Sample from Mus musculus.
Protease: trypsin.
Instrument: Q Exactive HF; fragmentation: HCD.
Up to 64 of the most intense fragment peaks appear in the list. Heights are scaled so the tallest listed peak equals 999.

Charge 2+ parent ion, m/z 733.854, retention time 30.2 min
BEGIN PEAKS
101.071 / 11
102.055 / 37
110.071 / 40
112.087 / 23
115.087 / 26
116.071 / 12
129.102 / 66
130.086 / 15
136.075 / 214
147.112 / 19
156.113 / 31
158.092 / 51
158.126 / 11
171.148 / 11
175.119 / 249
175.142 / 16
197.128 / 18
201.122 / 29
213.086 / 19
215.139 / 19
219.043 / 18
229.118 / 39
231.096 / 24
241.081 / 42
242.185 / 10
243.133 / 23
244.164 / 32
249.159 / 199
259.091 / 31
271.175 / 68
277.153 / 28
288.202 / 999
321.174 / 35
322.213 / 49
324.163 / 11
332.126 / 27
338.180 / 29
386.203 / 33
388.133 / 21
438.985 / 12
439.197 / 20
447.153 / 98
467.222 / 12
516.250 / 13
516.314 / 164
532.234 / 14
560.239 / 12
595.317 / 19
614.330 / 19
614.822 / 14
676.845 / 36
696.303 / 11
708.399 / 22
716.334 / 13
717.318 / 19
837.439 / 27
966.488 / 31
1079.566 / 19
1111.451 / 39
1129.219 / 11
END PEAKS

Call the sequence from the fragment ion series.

From precursor m/z 733.854 and charge 2+, the neutral mass comes to 1465.693 Da.

y ladder from the C-terminus, baseline water + proton = 19.018:
y1 175.119: +156.101 = R
y2 338.180: +163.061 = Y
y3 467.222: +129.042 = E
y4 595.317: +128.095 = K
y5 708.399: +113.082 = L/I
y6 837.439: +129.040 = E
y7 966.488: +129.049 = E
y8 1079.566: +113.078 = L/I
Spacing between the final y ion and MH+: 387.13 = a gap, not read here

Stepping through the b ions from the N-terminus, beginning from a proton (1.007):
b2 259.091: +258.084 = a mass that would fit E + E
b3 388.133: +129.042 = E

From these steps alone: (258.084 Da)ELEELKEYR. L stands for leucine or isoleucine, which have the same mass.

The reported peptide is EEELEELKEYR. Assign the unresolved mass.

258.084: EE, 258.085 by calculation
Total: 1465.694 Da calculated, 1465.693 Da from the precursor.

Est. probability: 99%
Fragment assignments:
- 102.055: a1+
- 112.087: imm(R-NH3)
- 136.075: imm(Y)
- 158.092: y1-NH3+
- 175.119: y1+
- 231.096: a2+
- 241.081: b2-H2O+
- 259.091: b2+
- 338.180: y2+
- 388.133: b3+
- 467.222: y3+
- 595.317: y4+
- 708.399: y5+
- 837.439: y6+
- 966.488: y7+
- 1079.566: y8+